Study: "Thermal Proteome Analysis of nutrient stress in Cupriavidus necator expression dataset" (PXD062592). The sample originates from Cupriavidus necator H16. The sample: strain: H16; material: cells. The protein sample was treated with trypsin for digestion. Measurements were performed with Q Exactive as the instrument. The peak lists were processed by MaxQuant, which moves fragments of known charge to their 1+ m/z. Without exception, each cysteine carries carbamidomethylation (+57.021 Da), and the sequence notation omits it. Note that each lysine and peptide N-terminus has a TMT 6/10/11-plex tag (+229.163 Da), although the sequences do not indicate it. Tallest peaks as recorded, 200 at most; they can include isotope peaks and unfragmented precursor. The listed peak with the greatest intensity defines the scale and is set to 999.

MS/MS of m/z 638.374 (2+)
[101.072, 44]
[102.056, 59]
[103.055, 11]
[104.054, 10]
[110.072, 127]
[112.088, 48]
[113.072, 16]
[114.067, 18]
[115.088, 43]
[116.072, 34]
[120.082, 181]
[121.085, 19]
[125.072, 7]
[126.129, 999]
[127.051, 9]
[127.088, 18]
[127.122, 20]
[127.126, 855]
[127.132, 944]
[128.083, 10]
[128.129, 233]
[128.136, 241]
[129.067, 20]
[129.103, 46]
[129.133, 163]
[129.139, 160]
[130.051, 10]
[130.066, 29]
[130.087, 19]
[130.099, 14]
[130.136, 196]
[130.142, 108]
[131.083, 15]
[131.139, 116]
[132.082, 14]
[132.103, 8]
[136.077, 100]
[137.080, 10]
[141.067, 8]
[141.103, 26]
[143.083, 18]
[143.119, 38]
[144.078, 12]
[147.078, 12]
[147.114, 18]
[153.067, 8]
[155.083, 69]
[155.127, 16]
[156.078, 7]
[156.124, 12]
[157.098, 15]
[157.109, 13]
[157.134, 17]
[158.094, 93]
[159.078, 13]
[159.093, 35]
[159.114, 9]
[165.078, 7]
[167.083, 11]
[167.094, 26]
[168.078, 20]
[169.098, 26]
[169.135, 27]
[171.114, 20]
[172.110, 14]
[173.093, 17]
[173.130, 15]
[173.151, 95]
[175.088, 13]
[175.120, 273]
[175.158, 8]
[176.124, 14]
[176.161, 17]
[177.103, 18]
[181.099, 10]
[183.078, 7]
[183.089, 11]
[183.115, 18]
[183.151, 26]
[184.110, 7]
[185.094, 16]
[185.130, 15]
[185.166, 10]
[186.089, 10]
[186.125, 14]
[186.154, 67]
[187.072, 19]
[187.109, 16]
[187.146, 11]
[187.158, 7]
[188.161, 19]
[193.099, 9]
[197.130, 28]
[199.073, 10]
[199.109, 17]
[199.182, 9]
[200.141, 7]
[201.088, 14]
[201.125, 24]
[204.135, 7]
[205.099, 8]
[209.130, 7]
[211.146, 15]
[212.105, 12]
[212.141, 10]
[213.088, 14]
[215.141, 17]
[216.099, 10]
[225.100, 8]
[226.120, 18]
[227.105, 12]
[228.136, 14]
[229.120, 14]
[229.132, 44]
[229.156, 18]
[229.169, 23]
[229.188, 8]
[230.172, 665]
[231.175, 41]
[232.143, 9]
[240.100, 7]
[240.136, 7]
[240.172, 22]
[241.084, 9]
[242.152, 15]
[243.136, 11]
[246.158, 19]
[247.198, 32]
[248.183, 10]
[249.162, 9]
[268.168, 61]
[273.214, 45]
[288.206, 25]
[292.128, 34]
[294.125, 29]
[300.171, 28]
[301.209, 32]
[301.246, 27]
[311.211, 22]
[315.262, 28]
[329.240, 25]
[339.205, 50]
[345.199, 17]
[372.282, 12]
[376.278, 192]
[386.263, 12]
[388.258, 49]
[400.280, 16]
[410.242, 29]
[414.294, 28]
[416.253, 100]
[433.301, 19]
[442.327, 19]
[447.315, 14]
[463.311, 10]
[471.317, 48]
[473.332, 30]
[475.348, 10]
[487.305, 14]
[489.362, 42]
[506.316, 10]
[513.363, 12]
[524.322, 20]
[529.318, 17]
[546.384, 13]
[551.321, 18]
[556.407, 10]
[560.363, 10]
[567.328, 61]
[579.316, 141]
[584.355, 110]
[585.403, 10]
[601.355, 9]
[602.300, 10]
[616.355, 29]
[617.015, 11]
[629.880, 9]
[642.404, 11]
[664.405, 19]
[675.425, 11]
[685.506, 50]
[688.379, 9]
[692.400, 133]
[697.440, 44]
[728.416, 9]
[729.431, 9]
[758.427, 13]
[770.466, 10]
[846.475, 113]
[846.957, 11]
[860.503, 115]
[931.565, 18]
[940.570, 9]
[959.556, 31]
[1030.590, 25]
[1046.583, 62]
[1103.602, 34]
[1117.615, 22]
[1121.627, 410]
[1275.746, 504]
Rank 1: WYLPGLAAR
Est. probability: 99%
Modifications: only the fixed ones; Theoretical neutral mass: 1274.7338 Da; Intensity explained: 66%; Source protein: GTP cyclohydrolase (H16_B1597, Q0K0U2); Position in protein: 168-176; Species: Cupriavidus necator; Cleavage: one end was not made by the enzyme
Ions assigned: 112.088 (R-17 immonium), 126.129 (reporter), 127.122 (reporter), 127.126 (reporter), 127.132 (reporter), 128.129 (reporter), 128.136 (reporter), 129.133 (reporter), 129.139 (reporter), 130.136 (reporter), 130.142 (reporter), 131.139 (reporter), 136.077 (Y immonium), 137.080 (Y immonium M+1), 157.109 (y1-18), 158.094 (y1-17), 159.093 (W immonium), 175.120 (y1), 176.124 (y1 M+1), 229.132 (y2-17), 230.172 (whole tag), 231.175 (whole tag M+1), 242.152 (int(GLA)), 246.158 (y2), 268.168 (int(LPG)), 300.171 (y3-17), 339.205 (int(PGLA)), 388.258 (a1), 410.242 (int(PGLAA)), 416.253 (b1), 487.305 (y5), 551.321 (a2), 567.328 (y6-17), 579.316 (b2), 584.355 (y6), 664.405 (a3), 692.400 (b3), 697.440 (y7), 846.475 (b5), 860.503 (y8), 931.565 (a6), 959.556 (b6), 1030.590 (b7), 1275.746 (p)